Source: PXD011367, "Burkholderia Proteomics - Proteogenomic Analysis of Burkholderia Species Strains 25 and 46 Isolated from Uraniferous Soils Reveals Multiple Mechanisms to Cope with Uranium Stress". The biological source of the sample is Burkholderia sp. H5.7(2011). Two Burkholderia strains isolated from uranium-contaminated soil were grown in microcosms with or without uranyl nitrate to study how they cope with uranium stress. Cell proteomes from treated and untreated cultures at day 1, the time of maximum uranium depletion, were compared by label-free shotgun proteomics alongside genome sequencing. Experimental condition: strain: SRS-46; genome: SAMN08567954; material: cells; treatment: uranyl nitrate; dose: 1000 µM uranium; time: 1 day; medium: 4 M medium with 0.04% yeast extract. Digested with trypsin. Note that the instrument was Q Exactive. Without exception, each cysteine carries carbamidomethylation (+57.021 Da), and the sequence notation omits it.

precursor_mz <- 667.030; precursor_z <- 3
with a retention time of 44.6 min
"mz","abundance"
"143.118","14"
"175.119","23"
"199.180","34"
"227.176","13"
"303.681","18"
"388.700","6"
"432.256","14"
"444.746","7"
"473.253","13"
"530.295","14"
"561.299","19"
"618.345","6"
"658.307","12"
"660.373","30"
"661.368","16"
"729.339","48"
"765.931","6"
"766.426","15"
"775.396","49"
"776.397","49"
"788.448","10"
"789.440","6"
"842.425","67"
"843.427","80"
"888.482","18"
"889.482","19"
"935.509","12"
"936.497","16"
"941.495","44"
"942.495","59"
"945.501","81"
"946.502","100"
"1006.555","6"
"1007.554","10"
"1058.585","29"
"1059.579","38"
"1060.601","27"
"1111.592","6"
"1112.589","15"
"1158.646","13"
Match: KGDEVEAIVLGIDVEKER
Confidence: 99%
Molecular formula: C86H147N23O31
Theoretical neutral mass: 1998.0633 Da
Bond coverage: 11 of 17
Residues whose order the peaks leave open: K1-E6, K16-E17
Assignments:
ion	m/z
y1	175.119
y3	432.256
y4	561.299
y5	660.373
y6	775.396
y7	888.482
y7++	444.746
y8	945.501
y8++	473.253
y9	1058.585
b6	658.307
b7	729.339
b8	842.425
b9	941.495
b11	1111.592
y6 isotope	776.397
y7 isotope	889.482
y9 isotope	1059.579